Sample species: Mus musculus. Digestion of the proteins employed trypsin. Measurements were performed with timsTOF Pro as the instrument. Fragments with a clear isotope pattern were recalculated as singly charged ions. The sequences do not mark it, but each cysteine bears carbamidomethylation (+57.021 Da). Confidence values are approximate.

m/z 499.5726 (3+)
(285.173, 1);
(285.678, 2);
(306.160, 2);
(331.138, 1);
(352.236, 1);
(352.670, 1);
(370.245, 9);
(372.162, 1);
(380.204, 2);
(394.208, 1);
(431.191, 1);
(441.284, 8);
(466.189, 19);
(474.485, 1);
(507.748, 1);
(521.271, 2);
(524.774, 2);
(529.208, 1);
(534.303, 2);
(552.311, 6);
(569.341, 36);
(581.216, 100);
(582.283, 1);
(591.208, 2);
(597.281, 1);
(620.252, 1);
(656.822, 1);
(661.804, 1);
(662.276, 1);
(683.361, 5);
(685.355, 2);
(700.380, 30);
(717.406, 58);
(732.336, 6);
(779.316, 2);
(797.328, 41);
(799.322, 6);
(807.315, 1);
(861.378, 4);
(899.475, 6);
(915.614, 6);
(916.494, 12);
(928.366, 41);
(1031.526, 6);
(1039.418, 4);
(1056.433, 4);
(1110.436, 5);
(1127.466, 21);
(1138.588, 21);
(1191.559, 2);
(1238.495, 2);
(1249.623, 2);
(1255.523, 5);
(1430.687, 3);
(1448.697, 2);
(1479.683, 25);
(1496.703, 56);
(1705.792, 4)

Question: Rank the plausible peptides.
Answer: {"KLQAQM(ox)K(lac)DCMR": 0.85, "none of these": 0.15}

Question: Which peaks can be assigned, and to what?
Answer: y2 at 306.16, y3 at 466.19, y4 at 581.22, y6 at 928.37, y7 at 1056.43, y8 at 1127.47, y9 at 1255.52, b3 at 370.25, b4 at 441.28, b5 at 569.34, b5++ at 285.17, b7 at 916.49, b8 at 1031.53, b9 at 1191.56, b10++ at 661.80, y7-NH3 at 1039.42, y8-NH3 at 1110.44, y9-NH3 at 1238.50, b3-H2O at 352.24, b5-NH3 at 552.31, b7-NH3 at 899.48, b8-NH3++ at 507.75, p at 1496.70

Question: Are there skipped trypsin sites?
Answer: Number missed: 1, directly after K1.

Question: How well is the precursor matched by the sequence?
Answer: Calculated m/z 499.5721 implies an error of +1.0 ppm.

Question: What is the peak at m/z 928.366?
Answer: The signal at m/z 928.366 corresponds to y6, namely the last 6 residues (MKDCMR), charge 1+.

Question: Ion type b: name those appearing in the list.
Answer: b3, b4, b5, b7, b8, b9 and b10.